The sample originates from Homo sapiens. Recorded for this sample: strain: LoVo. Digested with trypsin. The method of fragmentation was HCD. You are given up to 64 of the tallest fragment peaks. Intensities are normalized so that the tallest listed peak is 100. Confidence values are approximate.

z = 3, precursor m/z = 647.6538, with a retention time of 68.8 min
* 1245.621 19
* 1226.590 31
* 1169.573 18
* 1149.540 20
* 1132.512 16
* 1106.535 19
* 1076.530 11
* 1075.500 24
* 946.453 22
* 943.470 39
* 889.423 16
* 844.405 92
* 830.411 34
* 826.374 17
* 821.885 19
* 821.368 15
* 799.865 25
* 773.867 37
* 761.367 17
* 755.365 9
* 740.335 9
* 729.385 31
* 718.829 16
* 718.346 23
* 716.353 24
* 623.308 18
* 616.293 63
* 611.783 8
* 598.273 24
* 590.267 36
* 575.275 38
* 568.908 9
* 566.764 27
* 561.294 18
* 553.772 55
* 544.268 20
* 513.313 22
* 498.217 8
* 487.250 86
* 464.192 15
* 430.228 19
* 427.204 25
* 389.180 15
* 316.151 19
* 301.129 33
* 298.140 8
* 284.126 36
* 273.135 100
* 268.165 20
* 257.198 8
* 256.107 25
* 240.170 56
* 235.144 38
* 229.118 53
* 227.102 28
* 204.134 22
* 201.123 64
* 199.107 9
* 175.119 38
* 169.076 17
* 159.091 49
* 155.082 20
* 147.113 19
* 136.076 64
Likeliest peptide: VESDLK(+43.01)GPEVDIEGPEGK, low, 50%; (+43.01)-VESDLKGPEVDIEGPEGK, low, 50%
Protein match: Neuroblast differentiation-associated protein AHNAK (AHNAK, Q09666)
Fragment matches (best match): 147.113 [y1], 204.134 [y2], 430.228 [y4], 487.250 [y5], 616.293 [y6], 729.385 [y7], 844.405 [y8], 943.470 [y9], 1169.573 [y11], 1226.590 [y12], 229.118 [b2], 316.151 [b3], 544.268 [b5], 298.140 [b3-H2O], 755.365 [b7-NH3], 889.423 [b17-NH3 2+], 201.123 [a2], 284.126 [internal GPE]